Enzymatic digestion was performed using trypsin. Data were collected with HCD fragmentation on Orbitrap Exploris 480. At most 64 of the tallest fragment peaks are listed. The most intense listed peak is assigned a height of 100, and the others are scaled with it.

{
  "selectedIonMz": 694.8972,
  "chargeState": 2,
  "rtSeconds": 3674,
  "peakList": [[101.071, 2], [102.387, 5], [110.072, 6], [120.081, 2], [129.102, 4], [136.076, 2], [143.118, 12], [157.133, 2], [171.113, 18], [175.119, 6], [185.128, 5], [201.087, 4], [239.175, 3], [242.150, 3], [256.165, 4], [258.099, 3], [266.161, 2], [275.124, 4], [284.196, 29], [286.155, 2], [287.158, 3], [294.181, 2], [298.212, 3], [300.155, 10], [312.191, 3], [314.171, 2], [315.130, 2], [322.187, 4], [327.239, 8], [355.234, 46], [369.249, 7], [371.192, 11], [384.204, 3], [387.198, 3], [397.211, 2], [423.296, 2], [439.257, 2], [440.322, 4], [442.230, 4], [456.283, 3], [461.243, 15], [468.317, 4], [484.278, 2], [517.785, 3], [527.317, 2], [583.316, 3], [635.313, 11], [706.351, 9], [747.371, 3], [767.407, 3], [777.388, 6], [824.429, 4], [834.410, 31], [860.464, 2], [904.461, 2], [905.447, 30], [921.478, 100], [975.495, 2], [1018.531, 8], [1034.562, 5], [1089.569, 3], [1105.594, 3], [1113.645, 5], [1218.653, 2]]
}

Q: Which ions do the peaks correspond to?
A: 175.119: y1, 387.198: y3, 583.316: y5, 767.407: y7, 384.204: y7(2+), 824.429: y8, 921.478: y9, 461.243: y9(2+), 1034.562: y10, 517.785: y10(2+), 1105.594: y11, 171.113: b2, 284.196: b3, 355.234: b4, 468.317: b5, 143.118: a2, 327.239: a4, 440.322: a5, 157.133: LA-28 internal, 185.128: LA internal, 294.181: PVP internal, 298.212: LAI internal

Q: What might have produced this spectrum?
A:
* AVLAIPGPSPVPDR | 0.99
Probable co-eluting peptide: GIEALAGAAPSEFR/2 at m/z 694.86, with 300.155: b3, 322.187: y2, 371.192: b4, 484.278: b5, 635.313: y5, 706.351: y6, 777.388: y7, 834.410: y8, 905.447: y9, 1018.531: y10, 1089.569: y11